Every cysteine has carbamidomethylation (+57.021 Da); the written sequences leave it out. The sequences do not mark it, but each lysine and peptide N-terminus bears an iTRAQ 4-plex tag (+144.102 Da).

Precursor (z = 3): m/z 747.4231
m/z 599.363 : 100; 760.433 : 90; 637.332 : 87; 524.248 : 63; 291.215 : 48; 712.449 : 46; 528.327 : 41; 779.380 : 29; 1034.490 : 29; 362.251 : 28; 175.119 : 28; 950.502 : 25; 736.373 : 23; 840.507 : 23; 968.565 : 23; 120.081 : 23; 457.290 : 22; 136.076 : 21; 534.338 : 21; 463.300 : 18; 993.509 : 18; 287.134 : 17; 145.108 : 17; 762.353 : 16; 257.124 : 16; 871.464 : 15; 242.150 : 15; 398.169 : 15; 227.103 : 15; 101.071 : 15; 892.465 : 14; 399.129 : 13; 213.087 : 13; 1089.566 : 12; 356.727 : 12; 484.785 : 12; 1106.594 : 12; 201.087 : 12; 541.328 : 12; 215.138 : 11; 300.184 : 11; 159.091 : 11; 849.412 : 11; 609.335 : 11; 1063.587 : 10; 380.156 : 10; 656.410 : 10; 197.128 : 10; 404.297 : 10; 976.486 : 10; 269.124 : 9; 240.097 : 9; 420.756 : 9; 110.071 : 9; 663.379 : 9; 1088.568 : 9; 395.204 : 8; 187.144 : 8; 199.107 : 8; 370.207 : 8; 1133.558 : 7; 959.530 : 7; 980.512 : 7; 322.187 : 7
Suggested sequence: ALQAAIQQLAEAQPEATAK
Confidence: 99%
Runners-up: n/a
Precursor mass error: +2.6 ppm; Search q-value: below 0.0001; Protein match: Stalled ribosome sensor GCN1 (Gcn1, E9PVA8); Protein positions: 69-87; Neutral mass: 2239.247 Da; Order not fixed by the main ion series: A1-Q3, L9-A10, A12-Q13
Fragment ions:
imm. Q 101.07
tag ion 145.11
y1 291.22
y2 362.25
int IQQ 370.21
b3 457.29
y3 463.30
b4 528.33
y4 534.34
b5 599.36
y5 663.38
b6 712.45
y6 760.43
b7 840.51
y7-NH3 871.46
y8 959.53
b8 968.57
y9 1088.57

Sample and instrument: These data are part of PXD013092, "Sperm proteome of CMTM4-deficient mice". The sample was obtained from Mus musculus. Sample details: material: sperm; itraq mix: Cmtm4 knockout and wild type. The peptides come from proteins digested with trypsin. The experiment used Q Exactive as its mass spectrometer.